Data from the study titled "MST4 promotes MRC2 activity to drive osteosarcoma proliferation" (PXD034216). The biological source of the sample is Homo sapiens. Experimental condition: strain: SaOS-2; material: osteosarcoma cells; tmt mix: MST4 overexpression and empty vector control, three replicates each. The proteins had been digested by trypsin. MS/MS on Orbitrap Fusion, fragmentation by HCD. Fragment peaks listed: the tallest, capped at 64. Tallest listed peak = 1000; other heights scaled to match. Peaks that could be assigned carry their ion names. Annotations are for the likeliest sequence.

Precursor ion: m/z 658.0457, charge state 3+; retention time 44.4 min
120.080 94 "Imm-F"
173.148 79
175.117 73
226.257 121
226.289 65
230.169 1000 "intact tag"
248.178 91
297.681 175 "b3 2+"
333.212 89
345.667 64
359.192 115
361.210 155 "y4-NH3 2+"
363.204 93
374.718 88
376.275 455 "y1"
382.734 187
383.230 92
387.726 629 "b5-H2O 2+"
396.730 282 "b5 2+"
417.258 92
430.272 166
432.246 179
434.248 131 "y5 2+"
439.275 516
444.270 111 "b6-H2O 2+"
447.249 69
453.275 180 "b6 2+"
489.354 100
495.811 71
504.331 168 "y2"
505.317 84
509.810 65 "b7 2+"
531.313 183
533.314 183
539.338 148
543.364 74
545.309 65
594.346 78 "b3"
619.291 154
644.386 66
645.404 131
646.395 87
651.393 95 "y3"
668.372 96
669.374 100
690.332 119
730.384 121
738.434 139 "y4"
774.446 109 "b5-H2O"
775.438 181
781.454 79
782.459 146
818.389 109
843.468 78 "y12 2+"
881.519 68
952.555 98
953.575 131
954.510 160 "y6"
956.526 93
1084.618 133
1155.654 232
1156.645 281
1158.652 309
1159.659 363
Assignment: (tmt)-GIH(cam)PTIISESFQK(tmt)
Posterior probability: 0.75
Competing matches: anything else, 0.25